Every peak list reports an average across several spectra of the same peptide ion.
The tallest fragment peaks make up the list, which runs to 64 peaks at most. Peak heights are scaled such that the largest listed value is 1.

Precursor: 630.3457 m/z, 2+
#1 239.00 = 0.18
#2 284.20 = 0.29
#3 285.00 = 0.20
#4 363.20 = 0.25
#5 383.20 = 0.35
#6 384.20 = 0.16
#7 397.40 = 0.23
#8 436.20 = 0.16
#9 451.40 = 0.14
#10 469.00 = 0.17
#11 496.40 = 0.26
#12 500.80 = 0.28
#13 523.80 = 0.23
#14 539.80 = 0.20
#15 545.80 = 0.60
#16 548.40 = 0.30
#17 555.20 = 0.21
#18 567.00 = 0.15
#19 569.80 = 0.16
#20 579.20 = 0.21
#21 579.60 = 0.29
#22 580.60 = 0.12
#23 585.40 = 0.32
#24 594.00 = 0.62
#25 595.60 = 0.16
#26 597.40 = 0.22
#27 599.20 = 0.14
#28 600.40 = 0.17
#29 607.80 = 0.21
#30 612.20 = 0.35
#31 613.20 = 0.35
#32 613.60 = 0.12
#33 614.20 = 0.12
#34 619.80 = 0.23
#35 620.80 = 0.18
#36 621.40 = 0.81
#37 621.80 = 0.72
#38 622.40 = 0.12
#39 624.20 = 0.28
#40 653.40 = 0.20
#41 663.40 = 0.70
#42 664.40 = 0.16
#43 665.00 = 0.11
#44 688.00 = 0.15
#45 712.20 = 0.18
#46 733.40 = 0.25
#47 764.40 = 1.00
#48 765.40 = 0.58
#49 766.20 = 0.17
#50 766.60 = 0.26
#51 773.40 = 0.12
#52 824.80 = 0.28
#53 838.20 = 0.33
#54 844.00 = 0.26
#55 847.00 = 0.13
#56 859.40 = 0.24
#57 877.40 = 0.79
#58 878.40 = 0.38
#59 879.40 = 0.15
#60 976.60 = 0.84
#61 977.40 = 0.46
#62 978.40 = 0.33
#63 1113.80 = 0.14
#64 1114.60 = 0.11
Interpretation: VAIVITDGQTDK
Estimated probability: 0.99
PTMs: none | Calculated monoisotopic mass: 1258.6769 Da | Backbone bonds with an ion: 7 of 11 | Order taken from the database: V1-I3, G8-Q9, T10-D11
Peak identities: 363.20 y3, 548.40 y5, 663.40 y6, 764.40 y7, 877.40 y8, 976.60 y9, 284.20 b3, 383.20 b4, 496.40 b5, 597.40 b6, 1113.80 b11, 621.40 precursor-H2O²⁺, 664.40 y6 iso1, 765.40 y7 iso1, 878.40 y8 iso1, 977.40 y9 iso1

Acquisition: This one is from Danio rerio. Peptide fragmentation: CID. Expect fragment mass errors of up to 0.5 m/z.